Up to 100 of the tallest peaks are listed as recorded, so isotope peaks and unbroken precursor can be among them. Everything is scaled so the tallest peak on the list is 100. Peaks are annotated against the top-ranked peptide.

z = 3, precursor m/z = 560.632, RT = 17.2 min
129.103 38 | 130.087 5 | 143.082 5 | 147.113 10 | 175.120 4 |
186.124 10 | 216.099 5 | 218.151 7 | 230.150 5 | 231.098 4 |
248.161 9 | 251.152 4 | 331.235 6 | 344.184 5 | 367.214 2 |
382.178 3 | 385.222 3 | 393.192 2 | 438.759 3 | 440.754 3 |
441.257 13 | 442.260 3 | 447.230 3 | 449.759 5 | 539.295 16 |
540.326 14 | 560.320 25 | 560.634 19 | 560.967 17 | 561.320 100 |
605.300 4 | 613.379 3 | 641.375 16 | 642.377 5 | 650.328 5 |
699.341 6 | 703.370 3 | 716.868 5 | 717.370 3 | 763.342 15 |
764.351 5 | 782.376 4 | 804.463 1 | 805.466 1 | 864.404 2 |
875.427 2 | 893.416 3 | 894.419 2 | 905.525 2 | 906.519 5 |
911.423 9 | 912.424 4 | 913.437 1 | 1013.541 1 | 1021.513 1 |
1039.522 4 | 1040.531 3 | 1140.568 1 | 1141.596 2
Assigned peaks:
147.113: y1
248.161: y2
385.222: y3
539.295: y5
782.376: y7
911.423: y8
1039.522: y9
1140.568: y10
441.257: b4
540.326: b5
641.375: b6
449.759: b8^2
1013.541: b9
1141.596: b10
716.868: b13^2
129.103: y1-H2O
130.087: y1-NH3
230.150: y2-H2O
367.214: y3-H2O
650.328: y6-NH3
893.416: y8-H2O
1021.513: y9-H2O
440.754: b8-H2O^2
613.379: a6
560.634: prec^3
442.260: b4+i
560.967: prec^3+i
642.377: b6+i
717.370: b13^2+i
894.419: y8-H2O+i
912.424: y8+i
1040.531: y9+i
Peptide candidates: {"RVANVTKEDQPGHTK": 0.99}
Calculated mass: 1678.8751 Da
Matched intensity: 51%
Observed mass: 1678.874 Da
Stretches of unproven order: R1-N4, P11-G12

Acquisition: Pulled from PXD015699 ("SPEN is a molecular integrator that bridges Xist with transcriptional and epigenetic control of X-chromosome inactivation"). This one is from Mus musculus. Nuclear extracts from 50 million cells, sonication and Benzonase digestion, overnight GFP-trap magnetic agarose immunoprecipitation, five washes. Conditions of this sample: material: nuclear extract; extract: GFP-trap immunoprecipitate. Cleaved with trypsin. These are HCD spectra acquired on Q Exactive HF-X.